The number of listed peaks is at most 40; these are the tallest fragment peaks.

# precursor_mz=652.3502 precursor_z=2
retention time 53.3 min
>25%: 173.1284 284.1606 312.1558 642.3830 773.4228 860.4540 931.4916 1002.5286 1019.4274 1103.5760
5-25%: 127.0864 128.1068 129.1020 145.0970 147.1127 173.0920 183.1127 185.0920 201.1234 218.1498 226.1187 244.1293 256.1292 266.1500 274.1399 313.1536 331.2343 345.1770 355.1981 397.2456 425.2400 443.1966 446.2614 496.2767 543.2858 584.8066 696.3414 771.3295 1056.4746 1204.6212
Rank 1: VTTAASMPVDIAK (confidence 0.99)
Modified residues: none; Chemical formula: C56H98N14O19S; Calculated monoisotopic mass: 1302.6853 Da; Precursor error: +0.4 ppm; Share of listed intensity explained: 83%; Backbone bonds with an ion: 11 of 12; Measured neutral mass: 1302.686 Da; Specificity: one end was not made by the enzyme
Peaks accounted for:
| m/z | ion |
|---|---|
| 129.1020 | y1-H2O |
| 145.0970 | int(TA-CO) |
| 147.1127 | y1 |
| 173.0920 | int(TA) |
| 173.1284 | a2 |
| 183.1127 | b2-H2O |
| 201.1234 | b2 |
| 218.1498 | y2 |
| 226.1187 | int(TAA-H2O) |
| 244.1293 | int(TAA) |
| 256.1292 | int(TTA-H2O) |
| 274.1399 | int(TTA) |
| 284.1606 | b3-H2O |
| 312.1558 | int(PVD) |
| 331.2343 | y3 |
| 345.1770 | int(TTAA) |
| 355.1981 | b4-H2O |
| 425.2400 | int(PVDI) |
| 443.1966 | int(MPVD) |
| 446.2614 | y4 |
| 496.2767 | int(PVDIA) |
| 543.2858 | y11-H2O++ |
| 642.3830 | y6 |
| 773.4228 | y7 |
| 860.4540 | y8 |
| 931.4916 | y9 |
| 1002.5286 | y10 |
| 1103.5760 | y11 |
| 1204.6212 | y12 |

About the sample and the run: Taxonomy: Homo sapiens. Sarkosyl-insoluble, pronase-treated TDP-43 filaments dissolved in HFIP, reduced, alkylated, chymotrypsin-digested, STAGE-tip fractionated; nanoLC C18 (HSS T3) on Orbitrap Eclipse, DDA HCD MS2. The enzyme used for digestion was chymotrypsin. Mass spectrometer Orbitrap Eclipse, fragmentation HCD.